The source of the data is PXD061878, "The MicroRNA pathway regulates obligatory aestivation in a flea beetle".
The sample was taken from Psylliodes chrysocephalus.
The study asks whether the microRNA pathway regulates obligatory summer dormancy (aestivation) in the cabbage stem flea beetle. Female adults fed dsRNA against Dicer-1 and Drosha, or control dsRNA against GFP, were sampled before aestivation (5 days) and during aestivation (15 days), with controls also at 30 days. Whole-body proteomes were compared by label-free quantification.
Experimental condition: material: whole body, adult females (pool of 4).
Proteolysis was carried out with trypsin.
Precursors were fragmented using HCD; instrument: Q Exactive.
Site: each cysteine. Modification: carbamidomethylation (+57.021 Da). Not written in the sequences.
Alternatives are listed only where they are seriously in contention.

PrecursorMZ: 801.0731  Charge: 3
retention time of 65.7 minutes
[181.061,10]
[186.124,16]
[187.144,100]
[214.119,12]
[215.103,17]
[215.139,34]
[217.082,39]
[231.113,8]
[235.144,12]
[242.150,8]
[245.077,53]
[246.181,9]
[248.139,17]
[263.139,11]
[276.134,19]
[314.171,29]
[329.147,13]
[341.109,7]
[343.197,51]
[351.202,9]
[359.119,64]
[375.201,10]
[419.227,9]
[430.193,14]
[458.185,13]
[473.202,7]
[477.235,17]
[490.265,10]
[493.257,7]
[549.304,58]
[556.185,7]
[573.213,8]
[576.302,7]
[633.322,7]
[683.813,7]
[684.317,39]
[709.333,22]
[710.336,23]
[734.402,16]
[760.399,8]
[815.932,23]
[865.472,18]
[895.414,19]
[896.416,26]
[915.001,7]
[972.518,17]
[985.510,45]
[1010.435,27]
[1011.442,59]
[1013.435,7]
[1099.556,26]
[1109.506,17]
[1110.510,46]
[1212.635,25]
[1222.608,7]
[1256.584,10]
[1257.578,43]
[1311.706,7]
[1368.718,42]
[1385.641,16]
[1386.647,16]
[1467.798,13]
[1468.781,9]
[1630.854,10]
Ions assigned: 246.181 is y2 +VK; 760.399 is y6; 985.510 is y8 +PQ; 493.257 is y8++; 1099.556 is y9 +N; 1212.635 is y10 +L; 1311.706 is y11 +V; 1368.718 is y12 +G; 1467.798 is y13 +V; 734.402 is y13++; 1630.854 is y14 +Y; 815.932 is y14++; 865.472 is y15++ +V; 915.001 is y16++ +V; 972.518 is y17++ +D; 245.077 is b2 +DE; 359.119 is b3 +N; 458.185 is b4 +V; 573.213 is b5 +D; 341.109 is b3-H2O; 556.185 is b5-NH3; 217.082 is a2; 430.193 is a4; 314.171 is internal VDV; 329.147 is internal NVD; 419.227 is internal VYVG; 477.235 is internal DVVY
Suggested sequence: DENVDVVYVGVLNPQHYDVVK 0.99
Modified residues: none | Molecular formula: C108H165N27O35 | Theoretical neutral mass: 2400.1961 Da | Precursor mass error: +0.6 ppm | Share of listed intensity explained: 40% | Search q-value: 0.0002 | Taxon: Psylliodes chrysocephalus
Probable second peptide in the scan: TIQFVDWCPTGFK (2+), giving 215.139 is b2; 343.197 is b3; 351.202 is y3; 490.265 is b4; 549.304 is y5; 709.333 is y6; 895.414 is y7; 1010.435 is y8; 1109.506 is y9; 1256.584 is y10